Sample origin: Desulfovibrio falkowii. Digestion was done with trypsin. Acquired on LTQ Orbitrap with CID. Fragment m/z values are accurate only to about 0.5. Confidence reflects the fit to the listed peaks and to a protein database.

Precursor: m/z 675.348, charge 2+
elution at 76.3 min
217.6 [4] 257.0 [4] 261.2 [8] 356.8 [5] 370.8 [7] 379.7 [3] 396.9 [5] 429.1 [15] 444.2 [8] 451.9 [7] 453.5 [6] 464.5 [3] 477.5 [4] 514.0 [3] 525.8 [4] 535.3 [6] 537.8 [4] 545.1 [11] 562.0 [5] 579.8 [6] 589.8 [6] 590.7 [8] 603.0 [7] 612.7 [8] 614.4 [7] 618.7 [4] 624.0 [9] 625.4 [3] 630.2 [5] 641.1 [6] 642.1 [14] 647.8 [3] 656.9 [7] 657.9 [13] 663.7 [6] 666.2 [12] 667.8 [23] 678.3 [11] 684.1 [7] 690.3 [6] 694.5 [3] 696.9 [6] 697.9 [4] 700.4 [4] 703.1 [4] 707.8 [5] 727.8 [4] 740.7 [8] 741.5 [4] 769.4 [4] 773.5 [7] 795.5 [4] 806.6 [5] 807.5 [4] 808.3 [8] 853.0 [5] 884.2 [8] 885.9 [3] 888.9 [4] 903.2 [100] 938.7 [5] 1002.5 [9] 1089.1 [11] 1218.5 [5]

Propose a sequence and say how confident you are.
{"IFSVPVGDGVM[Oxidation]GR": "99%"}

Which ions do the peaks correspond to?
261.2  b(2)
429.1  b(4)-H2O
535.3  y(5)
545.1  y(11)++
618.7  y(12)++
625.4  b(6)-H2O
666.2  parent-H2O++
700.4  b(7)
903.2  y(9)
1002.5  y(10)
1218.5  y(12)-H2O

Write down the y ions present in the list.
y5, y9, y10, y11 and y12.

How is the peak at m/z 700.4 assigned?
The ion at m/z 700.4 is b(7), corresponding to the first 7 residues (IFSVPVG), charge 1+.

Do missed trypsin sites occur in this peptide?
No.